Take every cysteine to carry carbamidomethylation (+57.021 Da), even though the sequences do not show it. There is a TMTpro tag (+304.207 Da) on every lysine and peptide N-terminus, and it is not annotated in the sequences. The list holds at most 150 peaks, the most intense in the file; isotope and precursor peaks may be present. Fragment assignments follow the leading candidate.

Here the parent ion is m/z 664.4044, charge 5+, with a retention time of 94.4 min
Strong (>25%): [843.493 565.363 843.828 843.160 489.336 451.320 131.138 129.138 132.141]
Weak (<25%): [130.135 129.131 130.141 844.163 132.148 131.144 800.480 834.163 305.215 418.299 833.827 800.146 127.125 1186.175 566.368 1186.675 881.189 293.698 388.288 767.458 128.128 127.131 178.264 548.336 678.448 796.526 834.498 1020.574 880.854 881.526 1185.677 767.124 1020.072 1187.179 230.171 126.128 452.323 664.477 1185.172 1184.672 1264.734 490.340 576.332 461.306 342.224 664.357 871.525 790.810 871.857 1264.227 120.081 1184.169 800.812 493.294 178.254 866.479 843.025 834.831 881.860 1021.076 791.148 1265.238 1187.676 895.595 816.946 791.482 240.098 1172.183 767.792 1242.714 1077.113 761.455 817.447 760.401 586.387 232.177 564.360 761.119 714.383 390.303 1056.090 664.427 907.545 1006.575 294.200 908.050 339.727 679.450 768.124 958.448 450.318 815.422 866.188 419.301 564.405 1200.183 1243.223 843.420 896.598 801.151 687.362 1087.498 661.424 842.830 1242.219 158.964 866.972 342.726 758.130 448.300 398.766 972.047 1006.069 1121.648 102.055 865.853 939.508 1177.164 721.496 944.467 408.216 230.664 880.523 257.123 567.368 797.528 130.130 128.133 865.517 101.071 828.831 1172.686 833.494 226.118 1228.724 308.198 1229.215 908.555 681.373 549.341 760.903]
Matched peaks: y1 +K at 451.320 | y2 +N at 565.363 | y3 +I at 678.448 | y3^2+ at 339.727 | y13^2+ at 939.508 | b1 +L at 418.299 | b2 +A at 489.336 | b3 +P at 586.387 | b5 +PL at 796.526 | b6 +V at 895.595 | b10^2+ at 843.025 | b11^2+ +E at 907.545 | b15^3+ at 767.124 | b16^3+ +V at 800.146 | b17^2+ +E at 1264.227 | b17^3+ at 843.160 | b18^3+ +I at 880.854 | y2-NH3 at 548.336 | y3-NH3 at 661.424 | y12-NH3^2+ at 866.479 | a1 at 390.303 | int. PPL at 308.198 | imm E at 102.055 | whole tag at 305.215 | reporter ion at 126.128 | reporter ion at 127.125 | reporter ion at 127.131 | reporter ion at 128.128 | reporter ion at 128.133 | reporter ion at 129.131 | reporter ion at 129.138 | reporter ion at 130.130 | reporter ion at 130.135 | reporter ion at 130.141 | reporter ion at 131.138 | reporter ion at 131.144 | reporter ion at 132.141 | reporter ion at 132.148 | b1 isotope at 419.301 | y1 isotope at 452.323 | b2 isotope at 490.340 | y2-NH3 isotope at 549.341 | y2 isotope at 566.368 | y2 2nd isotope at 567.368 | y3 isotope at 679.450 | b15^3+ isotope at 767.458 | b15^3+ 2nd isotope at 767.792 | b15^3+ 3rd isotope at 768.124 | b5 isotope at 797.528 | b16^3+ isotope at 800.480 | b16^3+ 2nd isotope at 800.812 | b16^3+ 3rd isotope at 801.151 | b17^3+ isotope at 843.493 | b17^3+ 2nd isotope at 843.828 | b17^3+ 3rd isotope at 844.163 | b18^3+ isotope at 881.189 | b18^3+ 2nd isotope at 881.526 | b18^3+ 3rd isotope at 881.860 | b6 isotope at 896.598 | b11^2+ isotope at 908.050 | b11^2+ 2nd isotope at 908.555 | b17^2+ isotope at 1264.734 | b17^2+ 2nd isotope at 1265.238
Suggested sequence: LAPPLVIKEDEIRESVEIINK 99%
PTMs: only the fixed ones; Molecular formula: C132[13C]21H260N30[15N]6O43; Calculated monoisotopic mass: 3316.9792 Da; Precursor error: +1.9 ppm; Share of listed intensity explained: 70%; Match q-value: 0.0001; Neutral mass: 3316.986 Da; Stretches of unproven order: P4-L5, I7-K8, E9-D10, I12-S15

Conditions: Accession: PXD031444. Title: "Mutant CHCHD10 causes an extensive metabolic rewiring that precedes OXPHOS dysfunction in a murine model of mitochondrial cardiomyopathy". The sample derives from Mus musculus. Recorded for this sample: material: heart. Digest: trypsin. Spectra were recorded on Orbitrap Fusion Lumos using HCD fragmentation.